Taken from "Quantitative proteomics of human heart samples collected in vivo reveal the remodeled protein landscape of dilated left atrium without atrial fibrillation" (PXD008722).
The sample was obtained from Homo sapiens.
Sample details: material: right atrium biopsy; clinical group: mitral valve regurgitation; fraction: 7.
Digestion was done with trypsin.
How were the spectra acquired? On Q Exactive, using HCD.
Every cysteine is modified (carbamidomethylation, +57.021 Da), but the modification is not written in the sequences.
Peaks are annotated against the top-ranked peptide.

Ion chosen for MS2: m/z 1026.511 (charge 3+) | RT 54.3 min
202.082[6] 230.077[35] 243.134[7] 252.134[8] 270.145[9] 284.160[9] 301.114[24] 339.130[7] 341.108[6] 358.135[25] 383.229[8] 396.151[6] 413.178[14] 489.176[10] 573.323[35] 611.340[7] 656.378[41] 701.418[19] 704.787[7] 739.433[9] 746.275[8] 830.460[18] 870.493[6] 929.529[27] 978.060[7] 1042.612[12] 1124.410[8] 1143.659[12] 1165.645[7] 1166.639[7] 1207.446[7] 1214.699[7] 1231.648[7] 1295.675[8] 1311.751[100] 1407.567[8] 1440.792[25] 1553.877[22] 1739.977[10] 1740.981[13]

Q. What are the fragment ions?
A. y_5 (573.323) | y_6 +K (701.418) | y_7 +E (830.460) | y_8 +V (929.529) | y_9 +I (1042.612) | y_10 +T (1143.659) | y_11 +A (1214.699) | y_12 +P (1311.751) | y_12^2 (656.378) | y_13 +E (1440.792) | y_14 +L (1553.877) | y_16 +SV (1739.977) | y_16^2 (870.493) | b_2 +ND (230.077) | b_3 +A (301.114) | b_4 +G (358.135) | b_5 +M (489.176) | b_7 +QE (746.275) | b_10 +CFA (1124.410) | b_4-NH3 (341.108) | b_11-H2O (1207.446) | b_13-H2O (1407.567) | a_2 (202.082) | int(LE) (243.134) | int(PAT-H2O) (252.134) | int(PAT) (270.145) | int(PATI) (383.229) | int(PATIVE) (611.340) | y_16 iso1 (1740.981)

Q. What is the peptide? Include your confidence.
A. {"NDAGMQECFATLSVLEPATIVEKPESIK": "very high"}

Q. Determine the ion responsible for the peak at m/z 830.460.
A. The signal at m/z 830.460 corresponds to y_7, namely the last 7 residues (EKPESIK), charge 1+.

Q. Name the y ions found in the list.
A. y5, y6, y7, y8, y9, y10, y11, y12, y13, y14 and y16.